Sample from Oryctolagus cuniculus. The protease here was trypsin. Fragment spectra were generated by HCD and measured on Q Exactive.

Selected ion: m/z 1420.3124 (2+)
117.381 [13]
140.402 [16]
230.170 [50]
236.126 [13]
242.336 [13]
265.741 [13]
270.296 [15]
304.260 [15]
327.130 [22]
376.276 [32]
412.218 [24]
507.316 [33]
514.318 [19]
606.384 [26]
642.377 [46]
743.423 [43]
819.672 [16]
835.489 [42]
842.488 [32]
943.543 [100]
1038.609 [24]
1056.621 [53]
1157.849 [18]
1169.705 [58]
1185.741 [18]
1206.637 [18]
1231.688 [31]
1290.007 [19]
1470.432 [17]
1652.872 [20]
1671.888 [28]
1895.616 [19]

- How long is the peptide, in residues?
  It contains 25 residues.

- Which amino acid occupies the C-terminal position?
  Lysine, K.

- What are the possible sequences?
  [TMT6plex]-AGGVQTVTLIPGDGIGPEISAAVMK[TMT6plex] - confident, 99%

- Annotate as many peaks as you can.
  376.276 y1
507.316 y2
606.384 y3
835.489 y6
1231.688 y10
514.318 b4
642.377 b5
743.423 b6
842.488 b7
943.543 b8
1056.621 b9
1169.705 b10
1652.872 y15-H2O
1038.609 b9-H2O
327.130 PGDG internal
230.170 cleaved tag

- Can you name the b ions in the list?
  b4, b5, b6, b7, b8, b9 and b10.